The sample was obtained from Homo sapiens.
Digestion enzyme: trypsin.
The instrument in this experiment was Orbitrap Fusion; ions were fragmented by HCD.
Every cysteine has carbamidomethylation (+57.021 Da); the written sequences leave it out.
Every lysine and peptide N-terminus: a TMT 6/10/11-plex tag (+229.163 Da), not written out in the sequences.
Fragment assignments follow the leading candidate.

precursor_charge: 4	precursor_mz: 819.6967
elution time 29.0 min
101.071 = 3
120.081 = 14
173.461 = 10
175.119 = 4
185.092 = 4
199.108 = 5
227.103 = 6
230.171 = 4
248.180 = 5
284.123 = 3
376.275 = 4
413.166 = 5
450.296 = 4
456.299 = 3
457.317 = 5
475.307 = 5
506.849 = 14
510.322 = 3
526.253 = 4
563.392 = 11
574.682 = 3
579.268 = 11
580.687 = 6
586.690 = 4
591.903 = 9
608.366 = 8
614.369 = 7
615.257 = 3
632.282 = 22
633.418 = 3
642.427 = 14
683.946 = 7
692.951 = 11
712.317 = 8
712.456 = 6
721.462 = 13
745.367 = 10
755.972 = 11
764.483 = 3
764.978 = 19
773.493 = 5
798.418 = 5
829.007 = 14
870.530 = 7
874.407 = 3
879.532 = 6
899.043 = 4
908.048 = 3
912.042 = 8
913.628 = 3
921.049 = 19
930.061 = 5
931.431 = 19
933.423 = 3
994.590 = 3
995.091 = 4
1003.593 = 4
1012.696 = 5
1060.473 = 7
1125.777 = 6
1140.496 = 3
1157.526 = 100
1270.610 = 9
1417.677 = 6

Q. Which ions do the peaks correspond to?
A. 175.119 -> y1 +R, 632.282 -> y5, 745.367 -> y6 +L, 874.407 -> y7 +E, 931.431 -> y8 +G, 1060.473 -> y9 +E, 1157.526 -> y10 +P, 579.268 -> y10^2, 1270.610 -> y11 +L, 1417.677 -> y12 +F, 913.628 -> b4, 457.317 -> b4^2, 1012.696 -> b5 +V, 506.849 -> b5^2, 1125.777 -> b6 +I, 563.392 -> b6^2, 591.903 -> b7^2 +G, 642.427 -> b8^2 +T, 692.951 -> b9^2 +T, 721.462 -> b10^2 +G, 764.978 -> b11^2 +S, 829.007 -> b12^2 +Q, 879.532 -> b13^2 +T, 930.061 -> b14^2 +T, 1003.593 -> b15^2 +F, 615.257 -> y5-17, 1140.496 -> y10-17, 633.418 -> b8-18^2, 683.946 -> b9-18^2, 712.456 -> b10-18^2, 755.972 -> b11-18^2, 870.530 -> b13-18^2, 921.049 -> b14-18^2, 994.590 -> b15-18^2, 199.108 -> internal PE-28, 227.103 -> internal PE, 284.123 -> internal PEG, 413.166 -> internal PEGE, 526.253 -> internal PEGEL, 101.071 -> Q immonium, 120.081 -> F immonium, 230.171 -> whole tag, 995.091 -> b15-18^2+i

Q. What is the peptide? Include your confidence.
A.
* KNVLVIGTTGSQTTFLPEGELPECAR 99%

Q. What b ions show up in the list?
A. b4, b5, b6, b7, b8, b9, b10, b11, b12, b13, b14 and b15.

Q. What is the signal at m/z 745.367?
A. That peak, m/z 745.367, is y6: the last 6 residues (LPECAR), charge 1+.

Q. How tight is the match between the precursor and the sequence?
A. The mass error is -1.8 ppm, as the calculated m/z is 819.6982.